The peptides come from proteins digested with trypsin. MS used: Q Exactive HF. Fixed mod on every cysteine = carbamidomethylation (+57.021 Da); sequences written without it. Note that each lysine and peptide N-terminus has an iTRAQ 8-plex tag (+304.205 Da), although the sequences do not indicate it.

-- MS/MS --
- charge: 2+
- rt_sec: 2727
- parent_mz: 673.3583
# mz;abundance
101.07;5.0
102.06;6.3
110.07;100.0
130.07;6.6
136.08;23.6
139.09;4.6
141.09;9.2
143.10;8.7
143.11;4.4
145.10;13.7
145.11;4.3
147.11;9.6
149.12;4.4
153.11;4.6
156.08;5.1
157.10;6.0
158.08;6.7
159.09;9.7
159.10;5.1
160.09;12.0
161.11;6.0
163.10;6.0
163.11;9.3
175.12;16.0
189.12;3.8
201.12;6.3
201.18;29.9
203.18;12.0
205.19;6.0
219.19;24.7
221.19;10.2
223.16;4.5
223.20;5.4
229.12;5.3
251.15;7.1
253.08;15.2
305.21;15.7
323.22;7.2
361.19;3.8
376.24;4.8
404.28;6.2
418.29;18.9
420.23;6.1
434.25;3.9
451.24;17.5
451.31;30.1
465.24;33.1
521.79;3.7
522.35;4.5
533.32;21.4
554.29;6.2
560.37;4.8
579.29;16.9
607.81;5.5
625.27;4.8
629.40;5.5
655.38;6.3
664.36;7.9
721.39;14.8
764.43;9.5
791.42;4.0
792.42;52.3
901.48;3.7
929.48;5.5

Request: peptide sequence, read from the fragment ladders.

Precursor (2+) at m/z 673.3583: neutral mass 1344.702 Da.

b-ion series, N-terminus onward, starting at 1.007 (a proton):
b1 418.29: +417.28 = L/I with the terminal +304.21
b2 533.32: +115.03 = D
b3 664.36: +131.04 = M
b4 721.39: +57.03 = G
b5 792.42: +71.03 = A
b6 929.48: +137.06 = H
From the end of the b ladder to the whole peptide (MH+, less water): 398.22 = a gap that this step does not resolve

Combined: LDMGAH[398.22 Da]. These steps give only the mass of each gap. Any L could be I.

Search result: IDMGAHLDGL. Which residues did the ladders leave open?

- LDGL: calculated 398.217, observed 398.22
The peptide's calculated mass is 1344.701 Da.

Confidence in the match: high
Labelled peaks: immonium H = 110.07 | y2+ = 189.12 | b1+ = 418.29 | b6++ = 465.24 | b7++ = 521.79 | b2+ = 533.32 | y5+ = 554.29 | b8++ = 579.29 | b9++ = 607.81 | b3+ = 664.36 | b4+ = 721.39 | a5+ = 764.43 | b5+ = 792.42 | a6+ = 901.48 | b6+ = 929.48